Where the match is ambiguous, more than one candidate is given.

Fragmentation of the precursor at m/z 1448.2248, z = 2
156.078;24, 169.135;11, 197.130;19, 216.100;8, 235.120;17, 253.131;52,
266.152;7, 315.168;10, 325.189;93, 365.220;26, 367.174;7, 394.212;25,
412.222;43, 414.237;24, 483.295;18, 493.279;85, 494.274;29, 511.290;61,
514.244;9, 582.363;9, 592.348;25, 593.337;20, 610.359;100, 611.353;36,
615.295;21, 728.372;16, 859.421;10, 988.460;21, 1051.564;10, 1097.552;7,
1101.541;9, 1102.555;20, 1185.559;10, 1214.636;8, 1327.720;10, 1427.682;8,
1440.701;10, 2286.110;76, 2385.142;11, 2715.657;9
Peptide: PVQSVVPEMEESGAQLLLEMLTFNPH
Assignment confidence: firm, 99%
PTMs: none; Elemental formula: C128H203N31O41S2; Monoisotopic mass: 2894.4194 Da; Error: +5.4 ppm; Protein match: Cyclin-dependent kinase 4 (CDK4, P11802); Species: Homo sapiens; Residues whose order the peaks leave open: P1-V2, P7-Q15
Matched peaks: 156.08: y1 | 253.13: y2 | 367.17: y3 | 514.24: y4 | 615.30: y5 | 728.37: y6 | 859.42: y7 | 988.46: y8 | 1101.54: y9 | 1214.64: y10 | 1327.72: y11 | 2286.11: y20 | 2385.14: y21 | 197.13: b2 | 325.19: b3 | 412.22: b4 | 511.29: b5 | 610.36: b6 | 235.12: y2-H2O | 394.21: b4-H2O | 493.28: b5-H2O | 592.35: b6-H2O | 593.34: b6-NH3 | 169.14: a2 | 483.30: a5 | 582.36: a6 | 216.10: internal QS | 315.17: internal VQS | 414.24: internal VQSV

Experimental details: Material from Homo sapiens was analysed. Fragmentation was carried out by HCD.